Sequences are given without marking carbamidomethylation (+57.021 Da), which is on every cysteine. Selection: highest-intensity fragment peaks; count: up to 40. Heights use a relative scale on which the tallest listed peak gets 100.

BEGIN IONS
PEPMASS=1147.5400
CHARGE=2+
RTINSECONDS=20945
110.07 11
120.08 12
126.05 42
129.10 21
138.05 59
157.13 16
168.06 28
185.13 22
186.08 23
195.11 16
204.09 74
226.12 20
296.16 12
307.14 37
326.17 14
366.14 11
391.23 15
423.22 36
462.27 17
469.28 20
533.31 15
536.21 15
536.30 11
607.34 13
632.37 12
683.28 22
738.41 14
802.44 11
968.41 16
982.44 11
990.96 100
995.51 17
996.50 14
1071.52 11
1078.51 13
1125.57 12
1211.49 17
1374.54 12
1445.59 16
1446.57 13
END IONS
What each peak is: y(2) +CK (307.14), y(4) +ND (536.21), y(5) +F (683.28), y(8) +GEV (968.41), y(11) +GAD (1211.49), y(13) +AY (1445.59), y(18)^2+ (990.96), b(2) +AL (185.13), y(1)-H2O (129.10), y(18)-NH3^2+ (982.44), b(3)-H2O (296.16), a(2) (157.13), int. PLD (326.17), int. PPLD (423.22), int. PPLDI (536.30), int. PPLDIA (607.34), F immonium (120.08)
Best match: ALEPPLDIAYGADGEVFNDCK (confidence 90%)
Modifications: only the fixed ones
Theoretical neutral mass: 2293.0573 Da
Precursor mass error: +3.6 ppm
Protein match: Mitochondria-eating protein (SPATA18, Q8TC71)
Position in protein: 432-452
Neutral mass: 2293.065 Da

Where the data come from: The sample comes from Homo sapiens. The sample: material: ejaculated spermatozoa. Spectra were acquired by HCD fragmentation.